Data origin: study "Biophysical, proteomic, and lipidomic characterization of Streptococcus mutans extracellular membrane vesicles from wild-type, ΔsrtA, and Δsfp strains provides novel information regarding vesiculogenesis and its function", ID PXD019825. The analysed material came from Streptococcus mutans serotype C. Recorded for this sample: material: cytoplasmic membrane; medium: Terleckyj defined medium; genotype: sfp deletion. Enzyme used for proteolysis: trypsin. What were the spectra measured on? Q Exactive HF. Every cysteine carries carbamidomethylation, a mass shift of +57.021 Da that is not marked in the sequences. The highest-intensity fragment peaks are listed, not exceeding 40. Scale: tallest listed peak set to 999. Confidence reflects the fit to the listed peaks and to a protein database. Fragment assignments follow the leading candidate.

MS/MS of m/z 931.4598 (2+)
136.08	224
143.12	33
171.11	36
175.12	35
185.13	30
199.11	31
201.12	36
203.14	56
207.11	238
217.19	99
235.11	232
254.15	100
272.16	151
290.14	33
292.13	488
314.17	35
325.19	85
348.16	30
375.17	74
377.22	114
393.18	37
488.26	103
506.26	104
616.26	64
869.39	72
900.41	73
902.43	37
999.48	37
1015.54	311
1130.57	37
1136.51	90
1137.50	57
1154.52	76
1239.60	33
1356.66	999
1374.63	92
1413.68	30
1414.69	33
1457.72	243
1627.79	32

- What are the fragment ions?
  y12 (1356.66), b3 (292.13), y9 (1015.54), y13 (1457.72), a2 (207.11), b2 (235.11), Imm-Y (136.08), y3-H2O (272.16), b5 (506.26), y2 (203.14), y10 (1130.57), int(GL) (171.11), int(SI) (201.12), int(GL-CO) (143.12), int(TP) (199.11), y2-H2O (185.13)

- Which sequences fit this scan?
  AYGLTPEDIREEPTSIA
Chance of being right: 0.99

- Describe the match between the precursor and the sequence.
  -2.9 ppm, based on a calculated m/z of 931.4625.

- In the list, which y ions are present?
  y2, y9, y10, y12 and y13.

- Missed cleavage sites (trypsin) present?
  Cleavage was missed after R10, for a total of 1.